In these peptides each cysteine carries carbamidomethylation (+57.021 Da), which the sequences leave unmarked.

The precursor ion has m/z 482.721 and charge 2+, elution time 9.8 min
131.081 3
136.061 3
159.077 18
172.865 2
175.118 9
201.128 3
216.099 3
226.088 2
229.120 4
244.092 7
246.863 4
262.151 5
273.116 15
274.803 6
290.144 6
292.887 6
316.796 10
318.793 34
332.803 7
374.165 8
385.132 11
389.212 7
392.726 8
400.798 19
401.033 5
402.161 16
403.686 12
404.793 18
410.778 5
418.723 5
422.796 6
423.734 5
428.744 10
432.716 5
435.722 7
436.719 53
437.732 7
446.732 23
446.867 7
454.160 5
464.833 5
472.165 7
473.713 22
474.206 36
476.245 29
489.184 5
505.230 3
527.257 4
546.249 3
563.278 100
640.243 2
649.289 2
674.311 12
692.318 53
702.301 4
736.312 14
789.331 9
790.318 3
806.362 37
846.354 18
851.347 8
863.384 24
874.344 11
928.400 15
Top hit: TGNESSVDR
Est. probability: 99%
Molecular formula: C36H61N13O18
Monoisotopic mass: 963.4258 Da
Matched intensity: 57%
Cleavages seen: 8 of 8
Protein: Coatomer subunit gamma (CEY00_Acc07040, A0A2R6RHD0)
Residues: 356-364
Protein's organism: Actinidia chinensis
Measured neutral mass: 963.427 Da
Residues whose order the peaks leave open: none
Assigned peaks:
131.081: a_2
159.077: b_2
175.118: y_1
216.099: internal NE-CO
244.092: internal NE
273.116: b_3
290.144: y_2
374.165: a_4
385.132: b_4-NH3
389.212: y_3
402.161: b_4
403.686: y_7^2+
472.165: b_5-NH3
473.713: p-H2O^2+
474.206: p-NH3^2+
476.245: y_4
546.249: y_5-NH3
563.278: y_5
674.311: y_6-H2O
692.318: y_6
789.331: y_7-NH3
790.318: b_8
806.362: y_7
846.354: y_8-NH3
863.384: y_8

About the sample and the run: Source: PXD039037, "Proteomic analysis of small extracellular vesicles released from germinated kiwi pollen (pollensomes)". Organism of origin: Actinidia chinensis. Extracellular vesicles (pollensomes) were isolated from the medium of kiwi pollen germinated in vitro and profiled by proteomics. The aim was to characterise the vesicle proteome and its markers such as ALIX homolog. Sample conditions: material: extracellular vesicles from pollen; treatment: germinated pollen; medium: germination medium (10% sucrose, boric acid, calcium nitrate). enzyme=trypsin. The instrument in this experiment was TripleTOF 6600.